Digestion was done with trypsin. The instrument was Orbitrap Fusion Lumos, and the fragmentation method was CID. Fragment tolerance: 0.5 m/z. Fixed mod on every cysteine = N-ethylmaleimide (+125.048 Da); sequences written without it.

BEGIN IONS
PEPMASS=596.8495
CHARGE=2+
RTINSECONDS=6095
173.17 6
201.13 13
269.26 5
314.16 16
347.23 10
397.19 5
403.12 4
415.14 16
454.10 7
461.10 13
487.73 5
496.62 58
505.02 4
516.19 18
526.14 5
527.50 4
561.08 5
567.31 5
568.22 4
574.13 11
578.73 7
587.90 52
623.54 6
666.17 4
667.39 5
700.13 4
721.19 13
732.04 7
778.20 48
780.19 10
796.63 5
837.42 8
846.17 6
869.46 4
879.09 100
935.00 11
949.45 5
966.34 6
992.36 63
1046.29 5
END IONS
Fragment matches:
* 347.23 = y3
* 461.10 = y4
* 574.13 = y5
* 721.19 = y6
* 778.20 = y7
* 879.09 = y8
* 992.36 = y9
* 496.62 = y9++
* 201.13 = b2
* 314.16 = b3
* 415.14 = b4
* 732.04 = b7
* 846.17 = b8
* 1046.29 = b10
* 397.19 = b4-H2O
* 454.10 = b5-H2O
* 587.90 = precursor-H2O++
Peptide: SIITGFLNSIK
Probability: 99%
Mods: none; Mass error: -1.6 ppm; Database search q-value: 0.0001